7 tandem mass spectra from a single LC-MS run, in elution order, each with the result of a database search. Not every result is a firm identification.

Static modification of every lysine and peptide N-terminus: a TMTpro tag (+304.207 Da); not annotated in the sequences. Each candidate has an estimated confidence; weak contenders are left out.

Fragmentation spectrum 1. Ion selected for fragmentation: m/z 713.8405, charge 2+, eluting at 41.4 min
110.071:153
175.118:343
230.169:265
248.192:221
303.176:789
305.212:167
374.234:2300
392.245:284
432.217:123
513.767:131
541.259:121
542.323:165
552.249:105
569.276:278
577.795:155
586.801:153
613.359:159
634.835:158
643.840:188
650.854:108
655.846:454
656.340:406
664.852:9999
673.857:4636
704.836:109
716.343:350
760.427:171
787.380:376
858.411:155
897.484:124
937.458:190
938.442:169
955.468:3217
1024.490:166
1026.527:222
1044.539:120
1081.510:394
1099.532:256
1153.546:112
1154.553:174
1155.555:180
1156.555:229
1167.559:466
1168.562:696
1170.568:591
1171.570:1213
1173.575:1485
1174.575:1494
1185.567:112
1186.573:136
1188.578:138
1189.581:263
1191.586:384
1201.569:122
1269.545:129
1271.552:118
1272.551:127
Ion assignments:
y1 +R 175.118
y2 +Q 303.176
y3 +E 432.217
y4 +H 569.276
y5 +F 716.343
y6 +A 787.380
y8 +PA 955.468
y4-NH3 552.249
y8-H2O 937.458
y8-NH3 938.442
b3-H3PO4 542.323
b4-H3PO4 613.359
b5-H3PO4 760.427
b6-H3PO4 897.484
b7-H3PO4 1026.527
b7-H3PO4(2+) 513.767
b8-H3PO4(2+) 577.795
parent-H3PO4(2+) 664.852
parent-H2O(2+) 704.836
immonium H 110.071
cleaved tag 305.212
Leading candidate: S[Phospho]PAAFHEQR - high
Neutral mass: 1425.666 Da

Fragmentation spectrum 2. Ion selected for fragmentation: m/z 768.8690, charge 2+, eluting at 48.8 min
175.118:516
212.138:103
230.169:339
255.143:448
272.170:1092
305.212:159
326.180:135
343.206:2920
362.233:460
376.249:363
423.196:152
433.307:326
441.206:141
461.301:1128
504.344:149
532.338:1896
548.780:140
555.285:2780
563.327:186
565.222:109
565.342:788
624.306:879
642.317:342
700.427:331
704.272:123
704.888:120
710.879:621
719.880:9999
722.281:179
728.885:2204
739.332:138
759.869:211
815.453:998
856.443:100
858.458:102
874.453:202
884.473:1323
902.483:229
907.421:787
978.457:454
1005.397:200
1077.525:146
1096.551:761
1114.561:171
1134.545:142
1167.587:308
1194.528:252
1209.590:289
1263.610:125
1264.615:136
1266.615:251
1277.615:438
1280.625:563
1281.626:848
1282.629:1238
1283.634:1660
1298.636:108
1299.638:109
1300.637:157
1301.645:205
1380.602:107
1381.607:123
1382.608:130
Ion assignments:
y1 +R 175.118
y2 +P 272.170
y3 +A 343.206
y5 +PD 555.285
y6 +S[Phospho] 722.281
y9 +PAD 1005.397
b1 +G 362.233
b2 +V 461.301
b3 +A 532.338
b5 +PA 700.427
b6 +D 815.453
b9 +S[Phospho]PD 1194.528
y2-NH3 255.143
y3-NH3 326.180
y4-NH3 441.206
y6-H3PO4 624.306
y6-H2O 704.272
y7-H3PO4 739.332
y9-H3PO4 907.421
y10-H3PO4 978.457
y11-H3PO4 1077.525
b7-H3PO4 884.473
b9-H3PO4 1096.551
b10-H3PO4 1167.587
a2 433.307
a3 504.344
parent-H3PO4(2+) 719.880
parent-H2O(2+) 759.869
cleaved tag 305.212
Leading candidate: GVAPADS[Phospho]PDAPR - high
Neutral mass: 1535.723 Da

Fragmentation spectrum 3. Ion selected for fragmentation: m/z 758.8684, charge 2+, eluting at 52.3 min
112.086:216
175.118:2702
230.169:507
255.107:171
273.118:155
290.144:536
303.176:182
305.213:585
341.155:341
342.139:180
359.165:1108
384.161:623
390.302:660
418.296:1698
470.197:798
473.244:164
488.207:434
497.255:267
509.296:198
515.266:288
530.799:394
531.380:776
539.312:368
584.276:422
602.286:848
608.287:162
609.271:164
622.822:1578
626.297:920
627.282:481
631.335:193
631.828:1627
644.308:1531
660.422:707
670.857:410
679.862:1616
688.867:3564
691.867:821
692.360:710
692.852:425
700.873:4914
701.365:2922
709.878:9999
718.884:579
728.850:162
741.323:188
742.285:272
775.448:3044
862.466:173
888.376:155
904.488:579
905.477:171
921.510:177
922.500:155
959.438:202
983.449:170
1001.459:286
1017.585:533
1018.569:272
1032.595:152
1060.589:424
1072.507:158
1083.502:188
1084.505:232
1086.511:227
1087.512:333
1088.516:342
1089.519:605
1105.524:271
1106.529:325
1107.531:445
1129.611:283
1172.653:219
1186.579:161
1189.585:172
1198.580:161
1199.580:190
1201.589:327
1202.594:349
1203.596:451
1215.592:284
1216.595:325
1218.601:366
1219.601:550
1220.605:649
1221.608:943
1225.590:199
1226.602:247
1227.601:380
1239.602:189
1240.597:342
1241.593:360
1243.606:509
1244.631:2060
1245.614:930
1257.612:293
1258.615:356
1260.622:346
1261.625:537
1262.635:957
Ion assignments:
y1 +R 175.118
y2 +D 290.144
y5 +ERS[Phospho] 742.285
b1 +L 418.296
b2 +I 531.380
b3 +E 660.422
b4 +D 775.448
b5 +E 904.488
b6 +R 1060.589
b6(2+) 530.799
y2-NH3 273.118
y3-H3PO4 359.165
y4-H3PO4 515.266
y5-H3PO4 644.308
y7-H3PO4 888.376
y8-H3PO4 1001.459
b7-H3PO4 1129.611
b8-H3PO4 1244.631
b8-H3PO4(2+) 622.822
a1 390.302
a6 1032.595
parent-H3PO4(2+) 709.878
immonium R-NH3 112.086
cleaved tag 305.213
Leading candidate: LIEDERS[Phospho]DR - high
Neutral mass: 1515.722 Da

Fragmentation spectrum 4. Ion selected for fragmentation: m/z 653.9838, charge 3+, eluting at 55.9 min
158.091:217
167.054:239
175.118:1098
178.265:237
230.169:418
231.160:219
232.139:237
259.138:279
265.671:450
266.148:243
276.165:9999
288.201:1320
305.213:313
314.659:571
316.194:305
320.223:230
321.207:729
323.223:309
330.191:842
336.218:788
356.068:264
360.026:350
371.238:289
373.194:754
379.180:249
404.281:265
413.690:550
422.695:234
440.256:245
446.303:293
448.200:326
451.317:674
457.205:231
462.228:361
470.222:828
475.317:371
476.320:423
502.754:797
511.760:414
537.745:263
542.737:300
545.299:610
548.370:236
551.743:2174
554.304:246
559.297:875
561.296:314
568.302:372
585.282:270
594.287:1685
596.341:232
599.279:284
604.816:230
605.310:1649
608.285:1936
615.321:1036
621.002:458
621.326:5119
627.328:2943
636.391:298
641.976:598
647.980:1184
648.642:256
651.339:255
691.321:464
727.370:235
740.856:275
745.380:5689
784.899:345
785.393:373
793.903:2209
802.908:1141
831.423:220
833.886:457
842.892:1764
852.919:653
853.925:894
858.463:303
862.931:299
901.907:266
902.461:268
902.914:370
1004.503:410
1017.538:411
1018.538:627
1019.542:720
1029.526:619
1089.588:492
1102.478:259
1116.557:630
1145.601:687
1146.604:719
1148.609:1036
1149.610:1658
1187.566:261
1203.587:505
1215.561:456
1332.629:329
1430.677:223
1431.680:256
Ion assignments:
y1 +R 175.118
y2 +T 276.165
y4 +AD 462.228
y5 +V 561.296
y7 +PS 745.380
y7(2+) 373.194
y8 +L 858.463
y10 +GN 1029.526
y11 +S 1116.557
y12 +S 1203.587
y13 +E 1332.629
b1(2+) +R 231.160
b2(2+) +S[Phospho] 314.659
b3(2+) +E 379.180
b4(2+) +S 422.695
b7 +SGN 1102.478
b7(2+) 551.743
b8 +L 1215.561
b8(2+) 608.285
b13(2+) 842.892
y1-NH3 158.091
y2-NH3 259.138
y7-H2O 727.370
b2-H3PO4(2+) 265.671
b3-H3PO4(2+) 330.191
b4-H2O(2+) 413.690
b5-H2O(2+) 457.205
b7-H3PO4 1004.503
b7-H3PO4(2+) 502.754
b7-H2O(2+) 542.737
b8-H3PO4(2+) 559.297
b8-H2O(2+) 599.279
b10-H3PO4(2+) 651.339
b10-H2O(2+) 691.321
b11-H2O(2+) 740.856
b13-H3PO4(2+) 793.903
b13-H2O(2+) 833.886
a8 1187.566
parent-H3PO4(3+) 621.326
parent-H2O(3+) 647.980
PSVAD internal 470.222
cleaved tag 305.213
Leading candidate: RS[Phospho]ESSGNLPSVADTR - high
Neutral mass: 1958.930 Da

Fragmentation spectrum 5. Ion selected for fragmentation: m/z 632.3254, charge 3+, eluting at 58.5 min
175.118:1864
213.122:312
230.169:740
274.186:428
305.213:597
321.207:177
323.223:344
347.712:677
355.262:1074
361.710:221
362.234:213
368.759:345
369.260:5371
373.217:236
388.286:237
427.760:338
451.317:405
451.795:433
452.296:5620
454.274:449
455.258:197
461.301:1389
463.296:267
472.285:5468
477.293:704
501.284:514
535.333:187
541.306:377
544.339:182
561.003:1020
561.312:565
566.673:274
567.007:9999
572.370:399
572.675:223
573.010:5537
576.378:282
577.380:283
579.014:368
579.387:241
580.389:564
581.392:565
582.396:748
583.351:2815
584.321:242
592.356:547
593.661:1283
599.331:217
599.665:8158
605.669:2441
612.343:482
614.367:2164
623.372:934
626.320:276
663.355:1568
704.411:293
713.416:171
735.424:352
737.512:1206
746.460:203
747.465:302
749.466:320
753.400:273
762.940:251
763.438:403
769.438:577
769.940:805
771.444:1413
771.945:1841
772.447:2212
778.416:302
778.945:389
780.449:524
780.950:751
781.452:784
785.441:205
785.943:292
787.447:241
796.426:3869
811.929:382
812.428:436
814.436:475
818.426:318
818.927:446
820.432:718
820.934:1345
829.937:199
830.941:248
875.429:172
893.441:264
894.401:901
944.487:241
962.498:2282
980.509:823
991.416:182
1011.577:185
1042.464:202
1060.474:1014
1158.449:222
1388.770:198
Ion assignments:
y1 +R 175.118
y2 +V 274.186
y4 +PT 472.285
y8 894.401
y10 +PS[Phospho] 1158.449
b1 +K 737.512
b1(2+) 369.260
b3(2+) +PS[Phospho] 501.284
y4-H2O 454.274
y4-NH3 455.258
y5-H3PO4 541.306
y6-H3PO4 612.343
y8-H3PO4 796.426
y10-H3PO4 1060.474
b3-H3PO4(2+) 452.296
b5-H3PO4(2+) 544.339
b5-H2O(2+) 584.321
b7-H3PO4(2+) 663.355
parent-H3PO4(3+) 599.665
parent-H2O(3+) 626.320
cleaved tag 305.213
Leading candidate: KPS[Phospho]PSAS[Phospho]PTVR - fairly high
Neutral mass: 1893.954 Da

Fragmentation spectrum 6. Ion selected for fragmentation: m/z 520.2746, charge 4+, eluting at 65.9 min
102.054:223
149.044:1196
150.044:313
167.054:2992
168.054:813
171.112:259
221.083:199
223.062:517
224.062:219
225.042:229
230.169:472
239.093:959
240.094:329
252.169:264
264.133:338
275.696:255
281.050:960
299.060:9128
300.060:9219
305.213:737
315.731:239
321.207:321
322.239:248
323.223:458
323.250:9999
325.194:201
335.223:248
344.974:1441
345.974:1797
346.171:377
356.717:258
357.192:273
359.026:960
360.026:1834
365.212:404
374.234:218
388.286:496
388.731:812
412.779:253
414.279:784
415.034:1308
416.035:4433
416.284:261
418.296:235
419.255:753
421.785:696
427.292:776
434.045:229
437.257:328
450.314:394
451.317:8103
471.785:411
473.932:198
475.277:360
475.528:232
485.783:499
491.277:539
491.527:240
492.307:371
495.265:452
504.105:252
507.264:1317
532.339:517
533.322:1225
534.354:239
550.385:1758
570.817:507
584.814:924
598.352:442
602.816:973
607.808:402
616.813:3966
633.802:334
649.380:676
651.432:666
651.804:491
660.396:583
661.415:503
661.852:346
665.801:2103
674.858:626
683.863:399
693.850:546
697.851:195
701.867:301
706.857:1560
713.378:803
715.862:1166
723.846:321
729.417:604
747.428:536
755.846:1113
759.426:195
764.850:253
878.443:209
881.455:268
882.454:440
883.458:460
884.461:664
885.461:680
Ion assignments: none made
Leading candidate: unknown
Neutral mass: 2077.069 Da

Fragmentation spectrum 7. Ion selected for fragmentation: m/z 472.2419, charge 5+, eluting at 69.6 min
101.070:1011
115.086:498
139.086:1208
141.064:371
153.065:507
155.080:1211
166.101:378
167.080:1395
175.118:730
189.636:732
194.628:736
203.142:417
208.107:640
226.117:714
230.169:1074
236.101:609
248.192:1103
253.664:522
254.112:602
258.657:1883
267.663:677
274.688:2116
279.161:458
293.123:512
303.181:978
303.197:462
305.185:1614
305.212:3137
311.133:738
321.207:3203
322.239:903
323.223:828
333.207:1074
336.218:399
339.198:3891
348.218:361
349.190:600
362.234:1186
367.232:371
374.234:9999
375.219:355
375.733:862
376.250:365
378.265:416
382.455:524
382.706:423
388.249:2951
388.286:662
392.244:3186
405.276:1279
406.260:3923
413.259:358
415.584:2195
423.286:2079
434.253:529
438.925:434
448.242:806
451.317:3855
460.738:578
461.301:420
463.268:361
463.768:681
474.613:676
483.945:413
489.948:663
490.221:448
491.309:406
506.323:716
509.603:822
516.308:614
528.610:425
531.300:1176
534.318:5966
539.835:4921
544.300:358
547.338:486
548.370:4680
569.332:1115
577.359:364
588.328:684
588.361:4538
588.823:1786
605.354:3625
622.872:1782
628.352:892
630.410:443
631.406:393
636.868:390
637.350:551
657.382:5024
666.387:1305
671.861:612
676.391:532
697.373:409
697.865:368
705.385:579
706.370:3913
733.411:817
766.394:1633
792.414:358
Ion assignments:
y1 +K 451.317
y2 +P 548.370
y2(2+) 274.688
y7(2+) 588.823
y8(2+) +P 637.350
b1 +T 406.260
b2 +Q 534.318
b3 +A 605.354
b4 +A 676.391
b5 +G 733.411
y3-H3PO4 631.406
y5-H3PO4(2+) 413.259
y6-H3PO4(2+) 491.309
y7-H3PO4(2+) 539.835
y8-H3PO4(2+) 588.361
y9-H3PO4(2+) 671.861
y12-H3PO4(2+) 792.414
b2-H2O 516.308
b3-NH3 588.328
a1 378.265
a2 506.323
a3 577.359
AGP internal 226.117
immonium Q 101.070
cleaved tag 305.212
Leading candidate: TQAAGPSS[Phospho]PPRPPT[Phospho]PK - fairly high
Neutral mass: 2356.173 Da

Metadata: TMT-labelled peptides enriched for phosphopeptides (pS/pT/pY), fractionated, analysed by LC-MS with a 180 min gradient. Conditions of this sample: fraction: 5. Proteins were cut into peptides with trypsin. Spectra were acquired by HCD fragmentation.